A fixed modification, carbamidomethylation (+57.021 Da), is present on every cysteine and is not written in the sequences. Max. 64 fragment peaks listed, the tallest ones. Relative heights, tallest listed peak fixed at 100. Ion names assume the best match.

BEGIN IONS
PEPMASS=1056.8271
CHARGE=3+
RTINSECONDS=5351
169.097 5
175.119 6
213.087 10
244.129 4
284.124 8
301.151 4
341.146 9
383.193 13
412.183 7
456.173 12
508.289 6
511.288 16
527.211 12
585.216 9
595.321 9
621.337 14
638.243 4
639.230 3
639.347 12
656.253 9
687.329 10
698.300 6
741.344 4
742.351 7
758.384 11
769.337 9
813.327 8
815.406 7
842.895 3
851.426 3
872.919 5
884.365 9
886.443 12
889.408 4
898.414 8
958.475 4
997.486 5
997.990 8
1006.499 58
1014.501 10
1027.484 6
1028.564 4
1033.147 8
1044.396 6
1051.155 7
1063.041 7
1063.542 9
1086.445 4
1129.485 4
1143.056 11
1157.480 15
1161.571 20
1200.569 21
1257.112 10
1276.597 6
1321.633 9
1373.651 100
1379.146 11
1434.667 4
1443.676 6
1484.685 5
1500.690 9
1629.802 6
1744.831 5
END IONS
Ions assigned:
ion	m/z
b2	169.097
y1	175.119
int PD	213.087
int DK	244.129
b3	284.124
int PDQ	341.146
int PGLD	383.193
b4	412.183
int PDQD	456.173
y4	508.289
int PGLDK	511.288
b5	527.211
int PDQDE	585.216
y5	595.321
b6-H2O	638.243
b6-NH3	639.230
int PGLDKQ	639.347
b6	656.253
y11²⁺	687.329
int PDQDEI	698.300
a7	741.344
y12-H2O²⁺	742.351
y6	758.384
b7	769.337
y13²⁺	815.406
y14²⁺	872.919
b8	884.365
y7	886.443
b16-H2O²⁺	889.408
b16²⁺	898.414
y17-NH3²⁺	997.990
y17²⁺	1006.499
y8	1014.501
y26³⁺	1033.147
b9	1044.396
p-NH3³⁺	1051.155
y18²⁺	1063.041
y18²⁺ M+1	1063.542
a10	1129.485
y19²⁺	1143.056
b10	1157.480
y9	1161.571
y20²⁺	1200.569
y21²⁺	1257.112
y10	1276.597
y22²⁺	1321.633
y11	1373.651
y23²⁺	1379.146
y24-NH3²⁺	1434.667
y12-NH3	1484.685
y25²⁺	1500.690
y13	1629.802
y14	1744.831
Peptide matches:
1. APDQDEIDCLPGLDKQPDFQQYSGYLR | firm
Matched intensity: 91%
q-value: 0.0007
Neutral mass: 3167.459 Da
Order not fixed by the main ion series: P11-L13, K15-Q16, G24-L26

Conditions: The specimen is from Cricetulus griseus. The sample: strain: CHO-K1GS (non-antibody producing); material: cell pellet; medium: CD FortiCHO with 4 mM L-glutamine; treatment: cycloheximide before harvest; dose: 100 µg/ml for 5 min; time: 96 h (exponential phase). Peptides were produced with trypsin as the protease. Instrument: Orbitrap Eclipse; fragmentation: HCD.